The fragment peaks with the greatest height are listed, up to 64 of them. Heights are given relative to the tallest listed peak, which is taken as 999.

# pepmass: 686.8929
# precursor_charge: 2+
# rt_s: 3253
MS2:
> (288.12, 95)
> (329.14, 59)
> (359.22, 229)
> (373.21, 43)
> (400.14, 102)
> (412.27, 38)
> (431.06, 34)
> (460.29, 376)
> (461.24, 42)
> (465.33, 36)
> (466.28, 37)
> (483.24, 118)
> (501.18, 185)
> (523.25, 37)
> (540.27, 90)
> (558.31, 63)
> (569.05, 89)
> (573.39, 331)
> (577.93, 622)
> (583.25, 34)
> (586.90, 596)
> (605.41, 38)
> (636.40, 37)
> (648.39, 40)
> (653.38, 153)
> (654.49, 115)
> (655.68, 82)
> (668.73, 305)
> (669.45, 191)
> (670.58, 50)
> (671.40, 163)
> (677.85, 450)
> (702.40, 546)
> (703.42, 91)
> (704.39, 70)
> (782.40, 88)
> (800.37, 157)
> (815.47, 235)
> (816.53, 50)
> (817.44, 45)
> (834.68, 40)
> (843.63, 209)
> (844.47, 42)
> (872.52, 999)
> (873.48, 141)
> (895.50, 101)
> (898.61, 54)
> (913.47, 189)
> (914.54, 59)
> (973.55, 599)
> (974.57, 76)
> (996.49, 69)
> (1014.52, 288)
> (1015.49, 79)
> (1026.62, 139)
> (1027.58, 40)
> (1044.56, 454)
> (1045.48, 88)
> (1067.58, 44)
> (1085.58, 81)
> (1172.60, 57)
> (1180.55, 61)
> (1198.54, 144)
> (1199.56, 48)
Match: SLQATGLEITAIR (prob. 99%)
Molecular formula: C59H105N17O20
Monoisotopic mass: 1371.7722 Da
Mass error: -0.7 ppm
Bond coverage: 11 of 12
Observed mass: 1371.771 Da
Stretches of unproven order: S1-L2
Assigned peaks:
- 288.12: y(2)
- 329.14: b(3)
- 359.22: y(3)
- 400.14: b(4)
- 460.29: y(4)
- 461.24: y(4) 13C
- 483.24: b(5)-H2O
- 501.18: b(5)
- 540.27: b(6)-H2O
- 558.31: b(6)
- 573.39: y(5)
- 577.93: y(11)-H2O 2+
- 586.90: y(11) 2+
- 653.38: b(7)-H2O
- 671.40: b(7)
- 677.85: parent-H2O 2+
- 702.40: y(6)
- 703.42: y(6) 13C
- 782.40: b(8)-H2O
- 800.37: b(8)
- 815.47: y(7)
- 816.53: y(7) 13C
- 872.52: y(8)
- 873.48: y(8) 13C
- 895.50: b(9)-H2O
- 913.47: b(9)
- 914.54: b(9) 13C
- 973.55: y(9)
- 974.57: y(9) 13C
- 996.49: b(10)-H2O
- 1014.52: b(10)
- 1015.49: b(10) 13C
- 1026.62: y(10)-H2O
- 1044.56: y(10)
- 1045.48: y(10) 13C
- 1067.58: b(11)-H2O
- 1085.58: b(11)
- 1172.60: y(11)
- 1180.55: b(12)-H2O
- 1198.54: b(12)
- 1199.56: b(12) 13C

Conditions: Proteolytic enzyme: trypsin. Instrument: LTQ Orbitrap Velos (fragmentation by CID). Fragment m/z values are accurate only to about 0.5.